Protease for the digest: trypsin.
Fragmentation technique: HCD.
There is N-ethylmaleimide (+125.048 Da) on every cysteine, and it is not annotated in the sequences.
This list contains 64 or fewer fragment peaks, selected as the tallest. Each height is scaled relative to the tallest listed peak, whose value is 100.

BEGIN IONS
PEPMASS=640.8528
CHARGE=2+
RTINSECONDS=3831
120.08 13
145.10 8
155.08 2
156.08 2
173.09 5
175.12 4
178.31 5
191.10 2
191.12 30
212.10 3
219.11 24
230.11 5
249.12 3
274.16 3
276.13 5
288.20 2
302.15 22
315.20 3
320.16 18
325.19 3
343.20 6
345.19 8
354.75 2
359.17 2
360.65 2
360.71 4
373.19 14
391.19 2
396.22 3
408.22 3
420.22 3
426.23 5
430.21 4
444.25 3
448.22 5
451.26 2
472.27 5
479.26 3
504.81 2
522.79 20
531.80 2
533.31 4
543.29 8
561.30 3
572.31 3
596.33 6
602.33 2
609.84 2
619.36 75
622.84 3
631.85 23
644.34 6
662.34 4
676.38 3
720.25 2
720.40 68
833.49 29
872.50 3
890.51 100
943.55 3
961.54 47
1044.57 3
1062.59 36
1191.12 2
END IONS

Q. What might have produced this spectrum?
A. AFTAGLTPAYLR
Confidence: confident, 99%

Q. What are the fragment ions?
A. {"y8": 890.51, "y5": 619.36, "y6": 720.40, "y9": 961.54, "y10": 1062.59, "a2": 191.12, "y7": 833.49, "b2": 219.11, "precursor-H2O 2+": 631.85, "b3-H2O": 302.15, "y10-H2O 2+": 522.79, "b3": 320.16, "b4-H2O": 373.19, "immonium F": 120.08, "b6-H2O": 543.29, "TA-CO internal": 145.10, "b7-H2O": 644.34, "TAGL internal": 343.20, "y11-H2O 2+": 596.33, "TAG internal": 230.11, "b5": 448.22, "TA internal": 173.09, "y9-H2O 2+": 472.27, "y1": 175.12, "b5-H2O": 430.21, "a6": 533.31, "y6 2+": 360.71, "b7": 662.34, "y8-H2O": 872.50, "a5": 420.22, "FT internal": 249.12, "b6": 561.30, "y10-H2O": 1044.57, "TAG-H2O internal": 212.10, "y3": 451.26, "y5-NH3": 602.33, "TA-H2O internal": 155.08, "y10 2+": 531.80, "y2": 288.20, "b4": 391.19}

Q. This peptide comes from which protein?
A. RHTO0S14e00804g1_1 (RHTO0S_14e00804g, A0A061BJN1, Rhodotorula toruloides), residues 264 to 275; number of other genes with the same peptide: 2.

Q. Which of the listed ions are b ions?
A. b2, b3, b4, b5, b6 and b7.

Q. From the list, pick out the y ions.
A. y1, y2, y3, y5, y6, y7, y8, y9 and y10.